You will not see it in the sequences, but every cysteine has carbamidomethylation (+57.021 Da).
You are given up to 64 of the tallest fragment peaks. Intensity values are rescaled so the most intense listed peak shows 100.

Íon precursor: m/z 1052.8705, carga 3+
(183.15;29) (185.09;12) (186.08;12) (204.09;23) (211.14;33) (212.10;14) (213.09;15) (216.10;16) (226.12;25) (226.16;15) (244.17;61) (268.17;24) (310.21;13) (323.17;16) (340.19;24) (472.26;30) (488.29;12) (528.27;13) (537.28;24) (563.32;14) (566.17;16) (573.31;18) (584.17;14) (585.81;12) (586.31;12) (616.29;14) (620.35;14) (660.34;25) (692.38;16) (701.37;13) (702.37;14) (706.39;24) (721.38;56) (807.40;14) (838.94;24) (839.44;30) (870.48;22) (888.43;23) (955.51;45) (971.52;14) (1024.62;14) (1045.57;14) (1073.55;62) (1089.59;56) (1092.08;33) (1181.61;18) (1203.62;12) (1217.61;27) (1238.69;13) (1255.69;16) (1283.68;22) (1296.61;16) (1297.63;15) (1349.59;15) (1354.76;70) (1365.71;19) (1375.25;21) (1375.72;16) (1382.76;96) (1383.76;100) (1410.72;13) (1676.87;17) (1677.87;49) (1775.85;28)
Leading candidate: unassigned
Measured neutral mass: 3155.590 Da

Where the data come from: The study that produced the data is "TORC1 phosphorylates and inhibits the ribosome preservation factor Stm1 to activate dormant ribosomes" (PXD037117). The study's record names Saccharomyces cerevisiae and Homo sapiens. Conditions of this sample: extract: phosphopeptides (Fe(III)-IMAC enrichment). The instrument in this experiment was Orbitrap Fusion Lumos.